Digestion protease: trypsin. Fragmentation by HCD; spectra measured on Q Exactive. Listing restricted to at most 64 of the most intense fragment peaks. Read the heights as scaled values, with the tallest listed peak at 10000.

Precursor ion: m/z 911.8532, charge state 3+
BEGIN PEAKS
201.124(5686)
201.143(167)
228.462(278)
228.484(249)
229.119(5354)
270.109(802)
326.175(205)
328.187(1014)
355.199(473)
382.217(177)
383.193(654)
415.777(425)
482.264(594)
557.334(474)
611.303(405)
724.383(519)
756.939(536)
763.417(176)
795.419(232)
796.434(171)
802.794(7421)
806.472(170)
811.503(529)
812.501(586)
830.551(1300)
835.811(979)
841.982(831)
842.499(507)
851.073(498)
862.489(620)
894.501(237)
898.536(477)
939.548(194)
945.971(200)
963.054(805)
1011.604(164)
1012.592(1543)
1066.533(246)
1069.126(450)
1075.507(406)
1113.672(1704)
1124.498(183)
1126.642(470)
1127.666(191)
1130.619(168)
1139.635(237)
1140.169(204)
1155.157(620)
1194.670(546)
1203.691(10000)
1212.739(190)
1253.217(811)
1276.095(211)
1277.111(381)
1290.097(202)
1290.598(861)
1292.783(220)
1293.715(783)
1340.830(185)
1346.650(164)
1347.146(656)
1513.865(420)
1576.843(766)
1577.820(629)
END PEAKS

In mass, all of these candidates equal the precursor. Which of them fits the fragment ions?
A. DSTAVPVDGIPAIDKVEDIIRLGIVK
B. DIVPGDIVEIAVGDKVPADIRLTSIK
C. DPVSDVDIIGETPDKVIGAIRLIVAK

B. Matched fragment ions of the b and y series: 0 for A, 20 for B and 0 for C.

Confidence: 0.99
Assignments:
* 830.551 = y(7)
* 415.777 = y(7)(2+)
* 1113.672 = y(10)
* 557.334 = y(10)(2+)
* 1212.739 = y(11)
* 1340.830 = y(12)
* 756.939 = y(14)(2+)
* 806.472 = y(15)(2+)
* 841.982 = y(16)(2+)
* 898.536 = y(17)(2+)
* 963.054 = y(18)(2+)
* 1012.592 = y(19)(2+)
* 1069.126 = y(20)(2+)
* 1126.642 = y(21)(2+)
* 1155.157 = y(22)(2+)
* 1203.691 = y(23)(2+)
* 802.794 = y(23)(3+)
* 1253.217 = y(24)(2+)
* 835.811 = y(24)(3+)
* 229.119 = b(2)
* 328.187 = b(3)
* 482.264 = b(5)
* 1194.670 = y(23)-18(2+)
* 201.124 = a(2)
* 270.109 = int(PGD)
* 383.193 = int(PGDI)
* 611.303 = int(PGDIVE)